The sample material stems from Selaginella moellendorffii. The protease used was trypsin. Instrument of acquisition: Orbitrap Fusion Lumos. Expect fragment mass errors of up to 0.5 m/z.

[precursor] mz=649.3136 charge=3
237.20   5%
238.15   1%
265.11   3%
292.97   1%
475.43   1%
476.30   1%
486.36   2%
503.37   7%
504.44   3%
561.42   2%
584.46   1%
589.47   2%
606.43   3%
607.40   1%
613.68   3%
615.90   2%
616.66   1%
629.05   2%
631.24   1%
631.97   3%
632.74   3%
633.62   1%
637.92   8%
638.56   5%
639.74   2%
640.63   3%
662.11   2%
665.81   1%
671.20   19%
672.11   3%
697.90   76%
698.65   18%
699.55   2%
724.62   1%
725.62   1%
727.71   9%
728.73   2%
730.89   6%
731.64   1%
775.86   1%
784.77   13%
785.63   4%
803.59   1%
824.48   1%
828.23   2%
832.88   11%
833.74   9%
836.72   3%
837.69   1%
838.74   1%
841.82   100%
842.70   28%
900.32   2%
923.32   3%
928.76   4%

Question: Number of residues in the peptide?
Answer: It contains 17 residues.

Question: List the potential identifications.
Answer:
1) TYNNIDLNLDADHGDKK	very high, 99%

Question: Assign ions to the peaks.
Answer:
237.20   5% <a2>
238.15   1% <?>
265.11   3% <b2>
292.97   1% <?>
475.43   1% <?>
476.30   1% <?>
486.36   2% <?>
503.37   7% <?>
504.44   3% <?>
561.42   2% <?>
584.46   1% <?>
589.47   2% <?>
606.43   3% <b5>
607.40   1% <b5 isotope>
613.68   3% <?>
615.90   2% <?>
616.66   1% <?>
629.05   2% <?>
631.24   1% <?>
631.97   3% <?>
632.74   3% <?>
633.62   1% <?>
637.92   8% <?>
638.56   5% <?>
639.74   2% <?>
640.63   3% <?>
662.11   2% <?>
665.81   1% <?>
671.20   19% <y12++>
672.11   3% <?>
697.90   76% <?>
698.65   18% <?>
699.55   2% <?>
724.62   1% <?>
725.62   1% <?>
727.71   9% <y13++>
728.73   2% <?>
730.89   6% <?>
731.64   1% <?>
775.86   1% <?>
784.77   13% <y14++>
785.63   4% <?>
803.59   1% <?>
824.48   1% <?>
828.23   2% <?>
832.88   11% <y15-NH3++ or y15-H2O++>
833.74   9% <?>
836.72   3% <b15++>
837.69   1% <?>
838.74   1% <?>
841.82   100% <y15++>
842.70   28% <?>
900.32   2% <?>
923.32   3% <?>
928.76   4% <?>

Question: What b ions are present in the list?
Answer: b2, b5 and b15.

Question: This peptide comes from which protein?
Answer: Ricin B lectin domain-containing protein (SELMODRAFT_440692, D8RDR5), residues 129 to 145; number of other genes with the same peptide: 1.

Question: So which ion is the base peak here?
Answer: The signal at m/z 841.82 corresponds to y15++, namely the last 15 residues (NNIDLNLDADHGDKK), charge 2+.

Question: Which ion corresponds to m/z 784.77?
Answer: m/z 784.77 is y14++: the last 14 residues (NIDLNLDADHGDKK), charge 2+.